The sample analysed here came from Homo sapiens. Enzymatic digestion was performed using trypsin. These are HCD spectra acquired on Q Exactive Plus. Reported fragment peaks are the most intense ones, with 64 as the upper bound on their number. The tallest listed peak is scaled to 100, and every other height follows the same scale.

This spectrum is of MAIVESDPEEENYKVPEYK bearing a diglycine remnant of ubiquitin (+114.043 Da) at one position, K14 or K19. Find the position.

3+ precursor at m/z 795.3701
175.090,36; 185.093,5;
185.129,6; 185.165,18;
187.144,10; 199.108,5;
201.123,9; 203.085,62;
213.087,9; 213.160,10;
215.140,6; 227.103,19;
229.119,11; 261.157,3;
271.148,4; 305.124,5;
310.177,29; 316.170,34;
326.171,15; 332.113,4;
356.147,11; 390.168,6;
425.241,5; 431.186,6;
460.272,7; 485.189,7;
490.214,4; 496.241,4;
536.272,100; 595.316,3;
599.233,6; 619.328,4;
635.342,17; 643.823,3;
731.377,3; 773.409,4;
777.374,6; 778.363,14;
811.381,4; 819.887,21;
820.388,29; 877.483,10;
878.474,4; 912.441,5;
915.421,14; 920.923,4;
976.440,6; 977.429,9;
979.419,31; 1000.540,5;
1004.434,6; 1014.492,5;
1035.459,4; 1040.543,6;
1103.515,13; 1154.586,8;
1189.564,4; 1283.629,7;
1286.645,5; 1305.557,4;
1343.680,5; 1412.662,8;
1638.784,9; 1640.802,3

K14 is the modified position, so the peptide reads MAIVESDPEEENYK(gg)VPEYK. The site that agrees with y2 at 310.177, y4 at 536.272 and y5 at 635.342 is K14 and not K19.

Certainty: 99%
What each peak is: 536.272 = y4, 203.085 = b2, 175.090 = a2, 316.170 = b3, 310.177 = y2, 820.388 = y12²⁺ M+1, 819.887 = y12²⁺, 227.103 = int(PE), 185.165 = int(IV-CO), 635.342 = y5, 326.171 = int(VPE), 229.119 = int(VE), 356.147 = int(PEE), 877.483 = y6, 213.160 = int(IV), 213.087 = int(DP), 201.123 = int(VE-CO), 1412.662 = y10, 1154.586 = y8, 1283.629 = y9, 485.189 = int(PEEE), 976.440 = y15-H2O²⁺, 390.168 = int(PEY), 185.129 = int(AI), 599.233 = int(PEEEN), 1040.543 = y7, 185.093 = int(DP-CO), 199.108 = int(PE-CO), 920.923 = y14²⁺, 811.381 = y12-NH3²⁺